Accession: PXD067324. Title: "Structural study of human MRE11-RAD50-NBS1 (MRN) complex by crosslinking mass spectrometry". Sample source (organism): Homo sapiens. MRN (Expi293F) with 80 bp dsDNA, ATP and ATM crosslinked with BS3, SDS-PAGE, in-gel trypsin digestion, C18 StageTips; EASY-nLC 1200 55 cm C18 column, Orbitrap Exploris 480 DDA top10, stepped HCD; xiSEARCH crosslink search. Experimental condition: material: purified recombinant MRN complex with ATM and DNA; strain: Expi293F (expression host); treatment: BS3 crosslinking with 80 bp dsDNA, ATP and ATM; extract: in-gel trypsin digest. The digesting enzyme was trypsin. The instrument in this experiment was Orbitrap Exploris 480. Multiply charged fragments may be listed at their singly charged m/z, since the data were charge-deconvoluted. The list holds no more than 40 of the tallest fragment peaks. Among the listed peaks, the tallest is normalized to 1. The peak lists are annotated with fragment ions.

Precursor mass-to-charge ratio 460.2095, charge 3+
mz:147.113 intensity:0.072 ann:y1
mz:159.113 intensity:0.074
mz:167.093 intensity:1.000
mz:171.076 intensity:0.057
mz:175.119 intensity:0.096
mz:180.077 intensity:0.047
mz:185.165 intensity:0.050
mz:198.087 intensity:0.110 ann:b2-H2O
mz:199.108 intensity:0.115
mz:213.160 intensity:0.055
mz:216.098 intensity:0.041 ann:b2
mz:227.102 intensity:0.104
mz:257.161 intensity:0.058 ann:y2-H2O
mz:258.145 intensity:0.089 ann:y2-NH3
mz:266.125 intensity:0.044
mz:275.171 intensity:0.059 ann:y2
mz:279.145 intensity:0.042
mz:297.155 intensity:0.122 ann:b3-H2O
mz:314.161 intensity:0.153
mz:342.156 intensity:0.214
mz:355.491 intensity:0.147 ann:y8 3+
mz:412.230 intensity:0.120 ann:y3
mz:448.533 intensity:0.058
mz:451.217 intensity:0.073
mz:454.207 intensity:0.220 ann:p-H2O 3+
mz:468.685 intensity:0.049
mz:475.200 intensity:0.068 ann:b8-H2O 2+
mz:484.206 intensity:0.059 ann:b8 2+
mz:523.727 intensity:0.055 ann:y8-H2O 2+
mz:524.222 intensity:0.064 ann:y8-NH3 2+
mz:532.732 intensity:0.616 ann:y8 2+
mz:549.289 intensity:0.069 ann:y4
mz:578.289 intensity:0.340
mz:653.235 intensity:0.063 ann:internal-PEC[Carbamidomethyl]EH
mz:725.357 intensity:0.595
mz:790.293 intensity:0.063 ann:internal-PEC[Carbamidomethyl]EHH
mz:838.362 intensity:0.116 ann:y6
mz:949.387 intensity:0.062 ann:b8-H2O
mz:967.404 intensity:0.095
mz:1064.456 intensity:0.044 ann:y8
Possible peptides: {"QSVPEC[Carbamidomethyl]EHHQK": "99%"}
Precursor error: -2.1 ppm; Share of listed intensity explained: 42%; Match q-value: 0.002; Protein: Serine-protein kinase ATM (ATM, Q13315); Protein's organism: Homo sapiens; Neutral mass: 1377.607 Da; Cleavage: one end was not made by the enzyme; Order not shown by the fragments: Q1-S2, P4-E5, C6-E7